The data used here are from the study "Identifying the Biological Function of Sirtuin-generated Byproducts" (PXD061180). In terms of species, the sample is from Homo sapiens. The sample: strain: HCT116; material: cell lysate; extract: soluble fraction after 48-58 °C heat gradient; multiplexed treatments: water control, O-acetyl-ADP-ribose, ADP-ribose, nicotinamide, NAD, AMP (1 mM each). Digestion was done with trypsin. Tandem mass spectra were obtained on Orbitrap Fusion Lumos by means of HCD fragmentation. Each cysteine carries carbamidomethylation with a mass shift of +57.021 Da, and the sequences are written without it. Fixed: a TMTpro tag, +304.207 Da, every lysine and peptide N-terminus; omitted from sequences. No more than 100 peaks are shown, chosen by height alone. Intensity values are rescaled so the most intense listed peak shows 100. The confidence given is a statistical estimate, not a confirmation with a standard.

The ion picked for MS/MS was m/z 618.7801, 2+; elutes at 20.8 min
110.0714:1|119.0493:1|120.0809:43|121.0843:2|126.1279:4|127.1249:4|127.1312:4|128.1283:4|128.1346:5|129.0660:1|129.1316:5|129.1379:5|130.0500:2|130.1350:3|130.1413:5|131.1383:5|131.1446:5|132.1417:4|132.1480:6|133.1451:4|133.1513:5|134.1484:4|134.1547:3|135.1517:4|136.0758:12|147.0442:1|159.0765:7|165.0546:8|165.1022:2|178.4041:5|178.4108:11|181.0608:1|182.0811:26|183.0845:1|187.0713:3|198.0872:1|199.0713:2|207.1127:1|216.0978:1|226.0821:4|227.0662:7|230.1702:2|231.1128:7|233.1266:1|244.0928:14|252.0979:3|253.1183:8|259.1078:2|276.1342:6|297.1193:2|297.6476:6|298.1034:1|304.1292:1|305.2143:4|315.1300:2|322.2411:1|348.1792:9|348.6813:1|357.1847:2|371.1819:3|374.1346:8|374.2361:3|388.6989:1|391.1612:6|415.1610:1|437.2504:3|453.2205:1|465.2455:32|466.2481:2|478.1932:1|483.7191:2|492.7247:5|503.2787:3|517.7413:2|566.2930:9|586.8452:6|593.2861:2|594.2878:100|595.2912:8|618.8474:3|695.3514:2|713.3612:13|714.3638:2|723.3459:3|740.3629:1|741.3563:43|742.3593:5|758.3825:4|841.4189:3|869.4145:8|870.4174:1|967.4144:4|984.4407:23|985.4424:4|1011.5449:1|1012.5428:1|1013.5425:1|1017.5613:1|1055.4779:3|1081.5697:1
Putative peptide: CEFQDAY (prob. 99%)
Mods: only the fixed ones
Chemical formula: C48[13C]7H78N10[15N]2O18S
Theoretical neutral mass: 1235.5453 Da
Precursor error: +0.3 ppm
Bonds covered: 6 of 6
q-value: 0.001
From protein: 60 kDa heat shock protein, mitochondrial (HSPD1, P10809)
Position in protein: 237-243
Protein's organism: Homo sapiens
Precursor neutral mass: 1235.546 Da
Peptide ends: one end was not made by the enzyme
Assignments:
- 120.0809: Imm-F
- 121.0843: Imm-F iso1
- 126.1279: tag reporter
- 127.1249: tag reporter
- 127.1312: tag reporter
- 128.1283: tag reporter
- 128.1346: tag reporter
- 129.1316: tag reporter
- 129.1379: tag reporter
- 130.1350: tag reporter
- 130.1413: tag reporter
- 131.1383: tag reporter
- 131.1446: tag reporter
- 132.1417: tag reporter
- 132.1480: tag reporter
- 133.1451: tag reporter
- 133.1513: tag reporter
- 134.1484: tag reporter
- 134.1547: tag reporter
- 135.1517: tag reporter
- 136.0758: Imm-Y
- 159.0765: DA-CO internal
- 182.0811: y1
- 183.0845: y1 iso1
- 187.0713: DA internal
- 216.0978: QD-CO internal
- 244.0928: QD internal
- 253.1183: y2
- 276.1342: FQ internal
- 305.2143: tag ion
- 315.1300: QDA internal
- 391.1612: FQD internal
- 437.2504: a1
- 465.2455: b1
- 466.2481: b1 iso1
- 478.1932: y4-H2O
- 566.2930: a2
- 594.2878: b2
- 595.2912: b2 iso1
- 713.3612: a3
- 714.3638: a3 iso1
- 723.3459: b3-H2O
- 741.3563: b3
- 742.3593: b3 iso1
- 841.4189: a4
- 869.4145: b4
- 870.4174: b4 iso1
- 967.4144: b5-NH3
- 984.4407: b5
- 985.4424: b5 iso1
- 1055.4779: b6